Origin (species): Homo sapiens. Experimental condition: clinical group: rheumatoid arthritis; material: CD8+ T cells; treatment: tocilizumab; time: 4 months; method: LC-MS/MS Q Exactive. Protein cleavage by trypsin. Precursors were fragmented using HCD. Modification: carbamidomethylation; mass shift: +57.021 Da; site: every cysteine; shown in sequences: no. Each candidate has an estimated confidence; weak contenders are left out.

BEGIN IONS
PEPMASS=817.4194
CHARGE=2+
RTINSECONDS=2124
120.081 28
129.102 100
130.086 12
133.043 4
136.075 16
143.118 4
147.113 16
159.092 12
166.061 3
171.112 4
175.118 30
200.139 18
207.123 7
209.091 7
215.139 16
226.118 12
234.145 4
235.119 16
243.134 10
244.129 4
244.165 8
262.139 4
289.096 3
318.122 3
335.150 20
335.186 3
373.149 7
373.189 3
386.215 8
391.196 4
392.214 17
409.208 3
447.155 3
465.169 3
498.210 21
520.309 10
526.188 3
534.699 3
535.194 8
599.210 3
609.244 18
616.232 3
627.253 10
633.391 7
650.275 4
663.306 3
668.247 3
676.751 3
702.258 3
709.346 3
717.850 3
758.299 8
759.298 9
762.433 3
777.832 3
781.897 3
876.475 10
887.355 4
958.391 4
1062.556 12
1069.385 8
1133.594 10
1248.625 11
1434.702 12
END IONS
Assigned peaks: 129.102: y1-H2O | 130.086: y1-NH3 | 147.113: y1 | 159.092: imm. W | 200.139: b2 | 234.145: y2 | 373.149: int WDA | 386.215: b3 | 392.214: y4 | 520.309: y5 | 633.391: y6 | 709.346: y12-NH3++ | 717.850: y12++ | 762.433: y7 | 781.897: y13++ | 876.475: y8 | 1062.556: y9 | 1133.594: y10 | 1248.625: y11 | 1434.702: y12
Ranking:
1. AKWDAWNELKGTSK (99%)
PTMs: none
Chemical formula: C74H112N20O22
Calculated mass: 1632.8260 Da
Precursor mass error: -1.1 ppm
Cleavages seen: 12 of 13
Order not shown by the fragments: G11-T12